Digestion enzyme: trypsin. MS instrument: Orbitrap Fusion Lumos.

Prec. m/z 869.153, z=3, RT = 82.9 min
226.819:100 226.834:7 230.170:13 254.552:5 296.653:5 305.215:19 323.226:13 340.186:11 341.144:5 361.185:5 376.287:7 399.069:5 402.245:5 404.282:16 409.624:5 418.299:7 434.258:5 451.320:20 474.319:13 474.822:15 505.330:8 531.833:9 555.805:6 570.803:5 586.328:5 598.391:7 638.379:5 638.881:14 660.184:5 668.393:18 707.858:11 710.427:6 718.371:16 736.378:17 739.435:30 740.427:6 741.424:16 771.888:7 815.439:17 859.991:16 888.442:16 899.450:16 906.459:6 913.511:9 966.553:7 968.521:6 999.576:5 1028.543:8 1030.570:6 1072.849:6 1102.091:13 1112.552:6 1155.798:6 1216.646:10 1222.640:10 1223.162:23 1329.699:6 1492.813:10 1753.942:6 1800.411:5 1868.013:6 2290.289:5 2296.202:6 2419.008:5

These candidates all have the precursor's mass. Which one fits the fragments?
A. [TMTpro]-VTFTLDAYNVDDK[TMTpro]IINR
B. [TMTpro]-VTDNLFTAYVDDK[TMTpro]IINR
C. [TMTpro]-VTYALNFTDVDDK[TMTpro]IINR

C. The number of matched b and y ions is 7 for A, 7 for B and 11 for C.

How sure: almost certain
Peak identities: whole tag (305.215); a1 (376.287); y3 (402.245); b1 (404.282); y5²⁺ (474.319); y5²⁺+i (474.822); b2 (505.330); y6²⁺ (531.833); y8²⁺ (638.881); b3 (668.393); b4 (739.435); b6 (966.553); b9 (1329.699); y12 (1753.942)